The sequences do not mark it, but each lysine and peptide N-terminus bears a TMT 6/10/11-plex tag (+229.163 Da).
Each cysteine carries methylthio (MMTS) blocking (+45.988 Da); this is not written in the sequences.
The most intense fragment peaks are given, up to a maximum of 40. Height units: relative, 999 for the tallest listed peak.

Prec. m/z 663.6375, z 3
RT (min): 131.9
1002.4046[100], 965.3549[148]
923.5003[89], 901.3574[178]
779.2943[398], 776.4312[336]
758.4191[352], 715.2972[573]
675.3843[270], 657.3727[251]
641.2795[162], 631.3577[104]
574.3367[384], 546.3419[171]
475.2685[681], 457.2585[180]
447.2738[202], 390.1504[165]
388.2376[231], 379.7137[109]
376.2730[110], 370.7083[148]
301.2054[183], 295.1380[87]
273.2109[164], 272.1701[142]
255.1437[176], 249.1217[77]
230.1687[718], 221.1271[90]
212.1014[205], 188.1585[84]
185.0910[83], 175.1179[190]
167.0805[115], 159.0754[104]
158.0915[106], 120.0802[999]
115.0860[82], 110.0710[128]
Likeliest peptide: ASSVTTFTGEPNM[Oxidation]CPR
Certainty: 99%
Modifications: oxidation on M13
Molecular formula: C79[13C]4H134N21[15N]O28S3
Matched intensity: 87%
Observed mass: 1987.891 Da
Assignments: 175.1179 [y1+]; 272.1701 [y2+]; 779.2943 [y6+]; 390.1504 [y6++]; 965.3549 [y8+]; 301.2054 [b1+]; 388.2376 [b2+]; 475.2685 [b3+]; 574.3367 [b4+]; 675.3843 [b5+]; 776.4312 [b6+]; 923.5003 [b7+]; 158.0915 [y1-NH3+]; 255.1437 [y2-NH3+]; 715.2972 [y6-CH4SO+]; 901.3574 [y8-CH4SO+]; 1002.4046 [y9-CH4SO+]; 457.2585 [b3-H2O+]; 657.3727 [b5-H2O+]; 758.4191 [b6-H2O+]; 273.2109 [a1+]; 447.2738 [a3+]; 546.3419 [a4+]; 159.0754 [internal TG]; 212.1014 [internal PN]; 221.1271 [internal TF-CO]; 249.1217 [internal TF]; 120.0802 [immonium F]; 230.1687 [whole tag]

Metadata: Species listed for the study: Mus musculus and Rattus norvegicus. Enzymatic digestion was performed using trypsin. These spectra were measured on Q Exactive HF.